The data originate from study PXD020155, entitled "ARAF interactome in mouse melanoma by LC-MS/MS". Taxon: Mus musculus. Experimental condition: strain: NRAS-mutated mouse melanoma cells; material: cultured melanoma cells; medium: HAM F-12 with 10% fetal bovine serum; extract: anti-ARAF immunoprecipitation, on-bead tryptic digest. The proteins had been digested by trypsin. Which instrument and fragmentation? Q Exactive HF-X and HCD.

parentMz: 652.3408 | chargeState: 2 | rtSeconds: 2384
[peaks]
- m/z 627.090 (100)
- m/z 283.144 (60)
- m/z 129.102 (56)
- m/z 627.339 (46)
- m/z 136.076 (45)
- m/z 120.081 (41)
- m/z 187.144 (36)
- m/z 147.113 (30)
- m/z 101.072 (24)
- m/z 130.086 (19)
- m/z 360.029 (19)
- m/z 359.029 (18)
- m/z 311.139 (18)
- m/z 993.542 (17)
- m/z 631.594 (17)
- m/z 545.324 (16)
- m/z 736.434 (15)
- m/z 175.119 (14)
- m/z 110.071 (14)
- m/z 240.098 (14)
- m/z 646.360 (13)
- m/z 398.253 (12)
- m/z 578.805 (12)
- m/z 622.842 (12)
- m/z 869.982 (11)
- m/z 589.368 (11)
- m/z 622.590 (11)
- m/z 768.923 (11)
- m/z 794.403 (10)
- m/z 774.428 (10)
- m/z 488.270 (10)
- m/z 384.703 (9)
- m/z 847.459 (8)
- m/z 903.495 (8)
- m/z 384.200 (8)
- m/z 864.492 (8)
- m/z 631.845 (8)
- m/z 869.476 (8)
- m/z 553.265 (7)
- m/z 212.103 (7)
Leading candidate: FYEQFSKNIK (confidence 99%)
Modified residues: none | Formula: C62H90N14O17 | Monoisotopic mass: 1302.6608 Da | Share of listed intensity explained: 46% | Bond coverage: 6 of 9 | Species: Mus musculus | Residues the ladder does not order: S6-I9
Labelled peaks: y1 +K 147.11 | y5 589.37 | y6 +F 736.43 | y7 +Q 864.49 | y8 +E 993.54 | y9 2+ +Y 578.81 | b2 +FY 311.14 | y1-H2O 129.10 | y1-NH3 130.09 | y7-NH3 847.46 | y8-H2O 2+ 488.27 | a2 283.14 | imm Q 101.07 | imm F 120.08 | imm Y 136.08